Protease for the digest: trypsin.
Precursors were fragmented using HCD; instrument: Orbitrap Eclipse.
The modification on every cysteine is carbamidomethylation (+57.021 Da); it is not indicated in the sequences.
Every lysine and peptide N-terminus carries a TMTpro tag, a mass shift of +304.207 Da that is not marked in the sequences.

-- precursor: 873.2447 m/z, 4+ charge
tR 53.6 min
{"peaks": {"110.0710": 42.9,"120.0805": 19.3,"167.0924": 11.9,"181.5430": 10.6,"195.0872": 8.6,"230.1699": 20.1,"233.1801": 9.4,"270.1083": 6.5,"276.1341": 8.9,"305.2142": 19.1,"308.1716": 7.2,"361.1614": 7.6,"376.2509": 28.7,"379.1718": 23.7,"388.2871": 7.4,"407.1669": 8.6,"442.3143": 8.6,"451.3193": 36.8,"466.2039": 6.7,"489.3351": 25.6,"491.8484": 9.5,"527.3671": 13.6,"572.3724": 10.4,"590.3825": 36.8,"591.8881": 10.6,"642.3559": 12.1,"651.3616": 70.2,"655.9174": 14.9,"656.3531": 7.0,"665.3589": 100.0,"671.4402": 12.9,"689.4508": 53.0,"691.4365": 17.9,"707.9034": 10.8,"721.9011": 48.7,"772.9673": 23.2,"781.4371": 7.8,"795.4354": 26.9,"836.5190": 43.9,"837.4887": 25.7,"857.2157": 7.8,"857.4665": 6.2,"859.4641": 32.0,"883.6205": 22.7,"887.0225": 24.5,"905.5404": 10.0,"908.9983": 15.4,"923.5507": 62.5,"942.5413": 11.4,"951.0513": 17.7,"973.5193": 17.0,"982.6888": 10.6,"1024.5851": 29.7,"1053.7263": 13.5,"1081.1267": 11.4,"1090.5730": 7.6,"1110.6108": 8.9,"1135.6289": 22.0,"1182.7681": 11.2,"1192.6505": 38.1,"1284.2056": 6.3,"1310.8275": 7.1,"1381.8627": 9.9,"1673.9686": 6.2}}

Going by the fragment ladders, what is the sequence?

For precursor m/z 873.2447 and charge 4+: neutral mass 3488.950 Da.

y series, C-terminal end first, starting from the mass of water plus a proton (19.018):
y1 451.3193: +432.3015 = K(+304.21)
y2 883.6205: +432.3012 = K(+304.21)
y3 982.6888: +99.0683 = V
y4 1053.7263: +71.0375 = A
y5 1182.7681: +129.0418 = E
y6 1310.8275: +128.0594 = Q
y7 1381.8627: +71.0352 = A
y9 1673.9686: +292.1059 = a gap, perhaps E + Y
Subtracting the last y ion from MH+: 1815.99 = a gap, left open

b ions, from the N-terminus, starting at a proton (1.007):
b1 376.2509: +375.2436 = A with the terminal +304.21
b2 489.3351: +113.0842 = L/I
b3 590.3825: +101.0474 = T
b4 689.4508: +99.0683 = V
b5 836.5190: +147.0682 = F
b6 923.5507: +87.0317 = S
b8 1135.6289: +212.0782 = a gap, perhaps D + P
b9 1192.6505: +57.0216 = G

Across the two ladders, b 1192.6505 to the complement of y 1673.9686: 624.35 = a gap, left open

Reading, N- to C-terminus: ALTVFS(212.0782 Da)G(624.35 Da)(292.1059 Da)AQEAVKK (unresolved stretches are given as masses). Leu and Ile weigh the same, so both are written L.

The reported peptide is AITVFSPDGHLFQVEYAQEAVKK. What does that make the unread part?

PD weighs 212.080, for the gap of 212.0782.
HLFQV weighs 624.338, for the gap of 624.35.
EY weighs 292.106, for the gap of 292.1059.
The peptide's calculated mass is 3488.949 Da.

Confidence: 99%
Ions assigned: 665.3589 = b10++, 923.5507 = b6, 689.4508 = b4, 721.9011 = b11++, 836.5190 = b5, 110.0710 = immonium H, 1192.6505 = b9, 451.3193 = y1, 590.3825 = b3, 859.4641 = b13++, 1024.5851 = y12++, 376.2509 = b1, 795.4354 = b12++, 837.4887 = y9++, 489.3351 = b2, 887.0225 = y10++, 772.9673 = y8++, 883.6205 = y2, 1135.6289 = b8, 120.0805 = immonium F, 305.2142 = cleaved tag, 691.4365 = y7++, 951.0513 = y11++, 973.5193 = b15++, 908.9983 = b14++, 655.9174 = y6++, 527.3671 = y4++, 1053.7263 = y4, 671.4402 = b4-H2O, 167.0924 = internal GH-CO, 1081.1267 = y13++, 942.5413 = y11-NH3++, 1182.7681 = y5, 982.6888 = y3, 591.8881 = y5++, 572.3724 = b3-H2O, 905.5404 = b6-H2O, 1381.8627 = y7, 491.8484 = y3++, 276.1341 = internal FQ, 407.1669 = internal PDGH, 195.0872 = internal GH, 442.3143 = y2++, 1090.5730 = b17++, 308.1716 = internal GHL, 1310.8275 = y6, 656.3531 = b10-H2O++, 270.1083 = internal PDG, 1284.2056 = y17++, 1673.9686 = y9